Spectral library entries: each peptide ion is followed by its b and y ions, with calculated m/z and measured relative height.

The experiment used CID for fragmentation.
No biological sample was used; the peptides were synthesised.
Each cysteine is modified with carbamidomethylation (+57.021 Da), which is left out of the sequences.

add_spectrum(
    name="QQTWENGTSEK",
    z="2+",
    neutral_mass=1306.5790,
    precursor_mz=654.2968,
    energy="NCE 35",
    peaks=[(257.124, 6.4, "b2"), (261.132, 0.8, "y5^2"), (276.155, 4.7, "y2"), (318.153, 0.6, "y6^2"), (358.172, 2.2, "b3"), (363.187, 16.3, "y3"), (464.235, 6.0, "y4"), (475.714, 4.0, "y8^2"), (521.257, 32.6, "y5"), (526.238, 38.4, "y9^2"), (544.251, 1.7, "b4"), (590.267, 11.9, "y10^2"), (635.299, 61.1, "y6"), (673.294, 3.1, "b5"), (764.342, 100.0, "y7"), (787.337, 2.3, "b6"), (844.358, 0.4, "b7"), (945.406, 3.1, "b8"), (950.421, 36.3, "y8"), (1032.438, 3.6, "b9"), (1051.469, 33.8, "y9"), (1161.481, 4.2, "b10"), (1179.528, 1.4, "y10")]
)

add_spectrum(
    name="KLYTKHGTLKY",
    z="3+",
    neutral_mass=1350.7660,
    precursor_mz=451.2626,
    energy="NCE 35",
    peaks=[(182.081, 20.9, "y1"), (212.134, 1.0, "y3^2"), (242.186, 4.7, "b2"), (291.168, 0.2, "y5^2"), (310.176, 4.6, "y2"), (317.700, 1.5, "b5^2"), (359.698, 100.0, "y6^2"), (386.229, 10.7, "b6^2"), (405.250, 2.2, "b3"), (414.740, 1.8, "b7^2"), (423.260, 3.2, "y3"), (465.264, 8.1, "b8^2"), (474.269, 6.9, "y8^2"), (506.297, 3.5, "b4"), (521.806, 30.0, "b9^2"), (524.308, 2.6, "y4"), (555.801, 86.9, "y9^2"), (581.329, 24.6, "y5"), (585.853, 76.4, "b10^2"), (612.343, 88.5, "y10^2"), (634.392, 32.3, "b5"), (718.388, 11.3, "y6"), (771.451, 0.3, "b6"), (828.473, 0.3, "b7"), (846.483, 0.5, "y7"), (929.520, 3.2, "b8"), (947.531, 1.2, "y8"), (1042.604, 2.3, "b9")]
)

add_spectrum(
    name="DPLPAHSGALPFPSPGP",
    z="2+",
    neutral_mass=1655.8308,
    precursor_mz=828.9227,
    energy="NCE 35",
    peaks=[(270.145, 29.6, "y3"), (326.171, 2.7, "b3"), (357.177, 2.0, "y4"), (388.190, 0.1, "b8^2"), (423.224, 0.3, "b4"), (454.230, 37.3, "y5"), (480.251, 0.1, "b10^2"), (494.261, 0.7, "b5"), (528.777, 0.3, "b11^2"), (582.296, 0.1, "y12^2"), (601.298, 3.7, "y6"), (602.311, 1.7, "b12^2"), (631.320, 2.2, "b6"), (650.838, 1.4, "b13^2"), (666.341, 22.1, "y14^2"), (694.354, 4.1, "b14^2"), (698.351, 89.9, "y7"), (718.352, 1.8, "b7"), (722.883, 7.7, "y15^2"), (742.880, 3.2, "b15^2"), (771.391, 33.3, "b16^2"), (771.409, 33.3, "y16^2"), (775.373, 1.2, "b8"), (811.435, 10.6, "y8"), (846.410, 12.5, "b9"), (882.472, 1.0, "y9"), (939.493, 1.6, "y10"), (959.495, 100.0, "b10"), (1026.526, 2.4, "y11"), (1056.547, 3.6, "b11"), (1163.584, 1.8, "y12"), (1203.616, 95.7, "b12"), (1234.621, 0.6, "y13"), (1300.668, 2.5, "b13"), (1331.674, 13.8, "y14"), (1387.700, 46.1, "b14"), (1444.758, 0.3, "y15"), (1484.753, 0.1, "b15"), (1541.775, 0.3, "b16"), (1541.811, 0.3, "y16")]
)

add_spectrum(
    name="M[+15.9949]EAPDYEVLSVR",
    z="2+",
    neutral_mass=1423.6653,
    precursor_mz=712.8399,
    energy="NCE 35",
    peaks=[(274.187, 1.1, "y2"), (277.085, 13.6, "b2"), (348.122, 24.6, "b3"), (361.219, 8.0, "y3"), (433.243, 0.1, "y7^2"), (445.175, 0.3, "b4"), (474.303, 7.6, "y4"), (539.282, 2.8, "y9^2"), (560.202, 4.1, "b5"), (573.372, 4.3, "y5"), (574.801, 10.5, "y10^2"), (639.322, 0.8, "y11^2"), (702.414, 5.0, "y6"), (723.265, 2.2, "b6"), (852.308, 2.4, "b7"), (865.478, 5.5, "y7"), (951.376, 3.8, "b8"), (980.505, 1.7, "y8"), (1064.460, 8.5, "b9"), (1077.557, 100.0, "y9"), (1148.595, 17.7, "y10"), (1151.493, 2.1, "b10"), (1250.561, 1.7, "b11"), (1277.637, 1.2, "y11")]
)

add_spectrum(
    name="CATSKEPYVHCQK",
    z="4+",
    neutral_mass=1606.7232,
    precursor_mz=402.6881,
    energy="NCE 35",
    peaks=[(147.113, 0.8, "y1"), (191.425, 0.1, "y4^3"), (218.105, 0.4, "y3^2"), (224.448, 0.1, "y5^3"), (232.075, 5.1, "b2"), (274.628, 4.4, "b5^2"), (275.171, 4.4, "y2"), (278.802, 0.1, "y6^3"), (286.634, 4.7, "y4^2"), (311.153, 15.2, "y7^3"), (333.123, 3.2, "b3"), (336.168, 7.7, "y5^2"), (339.150, 11.7, "b6^2"), (354.168, 1.4, "y8^3"), (387.676, 6.2, "b7^2"), (391.850, 6.2, "b10^3"), (396.866, 9.9, "y9^3"), (417.700, 13.4, "y6^2"), (420.155, 4.6, "b4"), (425.877, 6.7, "y10^3"), (435.202, 6.7, "y3"), (445.194, 2.9, "b11^3"), (459.559, 43.1, "y11^3"), (466.226, 100.0, "y7^2"), (469.208, 2.5, "b8^2"), (483.238, 11.2, "y12^3"), (487.880, 4.8, "b12^3"), (518.742, 1.4, "b9^2"), (548.250, 3.7, "b5"), (572.261, 6.5, "y4"), (587.271, 0.6, "b10^2"), (594.795, 1.9, "y9^2"), (638.311, 0.9, "y10^2"), (667.287, 0.4, "b11^2"), (671.329, 3.9, "y5"), (677.292, 0.9, "b6"), (774.345, 0.1, "b7"), (834.393, 0.6, "y6"), (931.445, 0.1, "y7")]
)

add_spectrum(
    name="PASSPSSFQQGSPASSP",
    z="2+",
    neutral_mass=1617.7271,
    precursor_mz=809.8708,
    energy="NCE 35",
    peaks=[(256.129, 4.1, "b3"), (290.135, 4.7, "y3"), (343.161, 14.1, "b4"), (440.214, 5.4, "b5"), (458.225, 65.8, "y5"), (527.246, 11.2, "b6"), (545.257, 8.2, "y6"), (602.278, 21.8, "y7"), (614.278, 10.4, "b7"), (730.337, 31.6, "y8"), (761.346, 26.1, "b8"), (858.395, 18.2, "y9"), (889.405, 35.0, "b9"), (1005.464, 9.1, "y10"), (1017.464, 49.3, "b10"), (1074.485, 14.4, "b11"), (1092.496, 7.6, "y11"), (1161.517, 100.0, "b12"), (1179.528, 0.6, "y12"), (1258.570, 0.9, "b13"), (1276.580, 14.1, "y13"), (1329.607, 25.5, "b14"), (1363.612, 2.2, "y14"), (1416.639, 26.5, "b15"), (1450.645, 0.2, "y15"), (1503.671, 24.3, "b16")]
)

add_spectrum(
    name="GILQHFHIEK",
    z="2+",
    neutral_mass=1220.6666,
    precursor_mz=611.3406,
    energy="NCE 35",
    peaks=[(275.161, 0.2, "b5^2"), (276.155, 11.1, "y2"), (284.197, 6.3, "b3"), (337.187, 0.1, "y5^2"), (389.239, 16.9, "y3"), (405.716, 4.4, "y6^2"), (412.255, 2.0, "b4"), (417.224, 3.1, "b7^2"), (469.746, 4.3, "y7^2"), (473.767, 6.8, "b8^2"), (526.288, 100.0, "y8^2"), (526.298, 100.0, "y4"), (538.288, 35.3, "b9^2"), (549.314, 19.4, "b5"), (582.830, 4.9, "y9^2"), (673.367, 35.8, "y5"), (696.383, 21.3, "b6"), (810.426, 57.6, "y6"), (833.442, 25.6, "b7"), (938.484, 18.7, "y7"), (946.526, 35.8, "b8"), (1051.568, 8.9, "y8"), (1075.568, 24.6, "b9")]
)

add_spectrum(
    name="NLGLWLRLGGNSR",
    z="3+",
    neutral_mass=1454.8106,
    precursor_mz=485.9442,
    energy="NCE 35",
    peaks=[(175.119, 0.6, "y1"), (217.111, 0.4, "y4^2"), (228.134, 18.1, "b2"), (262.151, 0.3, "y2"), (285.156, 5.6, "b3"), (302.164, 0.6, "y6^2"), (376.194, 0.3, "y3"), (380.215, 4.9, "y7^2"), (398.240, 8.2, "b4"), (427.256, 5.8, "b7^2"), (433.215, 2.3, "y4"), (436.757, 10.8, "y8^2"), (490.237, 0.3, "y5"), (512.309, 3.3, "b9^2"), (529.796, 26.4, "y9^2"), (584.319, 1.6, "b5"), (586.338, 10.9, "y10^2"), (603.321, 3.2, "y6"), (614.849, 100.0, "y11^2"), (641.357, 0.4, "b12^2"), (671.391, 11.0, "y12^2"), (697.403, 1.0, "b6"), (759.422, 0.4, "y7"), (853.504, 0.4, "b7"), (872.506, 0.1, "y8")]
)

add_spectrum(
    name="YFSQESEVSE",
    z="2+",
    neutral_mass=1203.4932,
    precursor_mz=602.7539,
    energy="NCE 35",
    peaks=[(235.092, 43.5, "y2"), (311.139, 3.4, "b2"), (334.161, 12.1, "y3"), (398.171, 3.5, "b3"), (463.203, 21.2, "y4"), (526.230, 7.9, "b4"), (550.235, 38.5, "y5"), (655.272, 38.9, "b5"), (679.278, 11.6, "y6"), (742.304, 26.6, "b6"), (807.337, 4.9, "y7"), (871.347, 26.8, "b7"), (894.369, 2.0, "y8"), (970.415, 100.0, "b8"), (1041.437, 0.5, "y9"), (1057.447, 33.8, "b9")]
)